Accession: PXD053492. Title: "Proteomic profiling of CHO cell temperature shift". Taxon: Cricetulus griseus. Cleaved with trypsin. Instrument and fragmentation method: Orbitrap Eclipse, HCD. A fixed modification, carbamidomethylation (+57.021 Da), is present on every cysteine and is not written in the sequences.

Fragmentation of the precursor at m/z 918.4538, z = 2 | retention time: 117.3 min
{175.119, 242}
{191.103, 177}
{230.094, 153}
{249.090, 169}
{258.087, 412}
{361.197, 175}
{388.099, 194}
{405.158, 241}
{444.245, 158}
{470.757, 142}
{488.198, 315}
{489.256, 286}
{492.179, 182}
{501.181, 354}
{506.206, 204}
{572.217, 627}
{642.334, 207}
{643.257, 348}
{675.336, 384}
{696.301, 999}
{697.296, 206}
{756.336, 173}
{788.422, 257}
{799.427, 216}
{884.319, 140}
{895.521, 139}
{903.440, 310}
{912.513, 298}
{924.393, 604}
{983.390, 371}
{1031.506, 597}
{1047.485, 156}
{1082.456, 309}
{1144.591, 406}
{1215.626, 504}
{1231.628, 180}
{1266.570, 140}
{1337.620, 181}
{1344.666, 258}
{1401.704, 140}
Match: VVSTGVQAGIPMPCFTTA (probable, 90%)
Mods: only the fixed ones
Explained intensity: 25%
Backbone bonds with an ion: 5 of 17
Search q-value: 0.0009
Observed mass: 1834.893 Da
Specificity: one end was not made by the enzyme
Annotation: 191.103 -> y2, 696.301 -> y6, 924.393 -> y8, 444.245 -> b5, 799.427 -> b9, 912.513 -> b10, 405.158 -> int. PCF, 506.206 -> int. PCFT